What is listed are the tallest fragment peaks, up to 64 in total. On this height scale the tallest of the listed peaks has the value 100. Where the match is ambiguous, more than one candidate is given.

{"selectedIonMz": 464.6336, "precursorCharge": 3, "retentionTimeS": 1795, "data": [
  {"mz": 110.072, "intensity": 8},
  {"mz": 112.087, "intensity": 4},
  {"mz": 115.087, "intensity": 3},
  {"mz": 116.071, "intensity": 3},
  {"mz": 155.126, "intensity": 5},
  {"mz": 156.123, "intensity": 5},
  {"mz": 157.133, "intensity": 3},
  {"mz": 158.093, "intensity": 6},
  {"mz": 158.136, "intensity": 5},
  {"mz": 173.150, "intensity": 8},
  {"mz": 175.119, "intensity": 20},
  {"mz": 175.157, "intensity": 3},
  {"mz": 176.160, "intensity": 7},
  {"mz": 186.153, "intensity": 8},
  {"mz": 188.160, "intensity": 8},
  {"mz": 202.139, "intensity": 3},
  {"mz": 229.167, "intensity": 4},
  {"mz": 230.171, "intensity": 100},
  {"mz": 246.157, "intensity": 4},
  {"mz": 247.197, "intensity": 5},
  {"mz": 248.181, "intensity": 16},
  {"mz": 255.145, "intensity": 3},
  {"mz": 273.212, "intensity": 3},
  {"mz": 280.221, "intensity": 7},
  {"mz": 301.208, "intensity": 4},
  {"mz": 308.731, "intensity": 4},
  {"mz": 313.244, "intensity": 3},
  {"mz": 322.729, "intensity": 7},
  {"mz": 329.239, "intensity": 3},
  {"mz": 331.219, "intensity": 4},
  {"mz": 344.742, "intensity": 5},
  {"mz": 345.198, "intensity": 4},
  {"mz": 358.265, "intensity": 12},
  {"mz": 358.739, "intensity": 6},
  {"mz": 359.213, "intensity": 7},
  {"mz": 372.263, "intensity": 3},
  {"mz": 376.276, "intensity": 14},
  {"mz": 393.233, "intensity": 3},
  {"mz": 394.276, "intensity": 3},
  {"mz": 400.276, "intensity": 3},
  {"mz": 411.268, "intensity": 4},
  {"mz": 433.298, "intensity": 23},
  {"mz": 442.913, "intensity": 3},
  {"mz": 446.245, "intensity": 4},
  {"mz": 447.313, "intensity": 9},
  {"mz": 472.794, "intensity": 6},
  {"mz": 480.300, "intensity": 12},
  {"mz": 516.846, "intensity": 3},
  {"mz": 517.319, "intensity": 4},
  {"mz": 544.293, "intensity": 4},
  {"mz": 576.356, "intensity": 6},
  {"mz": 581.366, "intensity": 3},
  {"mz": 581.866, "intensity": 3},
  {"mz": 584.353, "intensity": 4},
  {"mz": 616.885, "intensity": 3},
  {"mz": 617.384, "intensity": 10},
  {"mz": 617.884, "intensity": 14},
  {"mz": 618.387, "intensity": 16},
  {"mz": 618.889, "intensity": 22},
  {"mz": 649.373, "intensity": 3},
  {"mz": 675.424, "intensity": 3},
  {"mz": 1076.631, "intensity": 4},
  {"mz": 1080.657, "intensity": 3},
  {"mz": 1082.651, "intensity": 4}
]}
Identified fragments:
230.17,whole tag
433.30,y2
376.28,y1
358.27,y1-H2O
480.30,b5^2
322.73,b2^2
372.26,b3^2
649.37,y4
Putative peptide: [TMT6plex]-K[TMT6plex]GVTDGK[TMT6plex] (prob. 0.90)
PTMs: a TMT 6/10/11-plex tag on the N-terminus, a TMT 6/10/11-plex tag on K1 and a TMT 6/10/11-plex tag on K7
Formula: C53[13C]12H113N12[15N]3O17
Calculated monoisotopic mass: 1390.8752 Da
Precursor mass error: +2.7 ppm
Intensity explained: 35%
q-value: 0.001
Protein: Small ribosomal subunit protein uS5c (rps5, Q4G352)
Location: 68-74
Taxon: Emiliania huxleyi
Measured neutral mass: 1390.879 Da

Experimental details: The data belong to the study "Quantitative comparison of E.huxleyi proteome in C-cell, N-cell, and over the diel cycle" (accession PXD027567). Sample source (organism): Emiliania huxleyi. Proteolysis: trypsin. Run on Q Exactive HF, fragmented with HCD.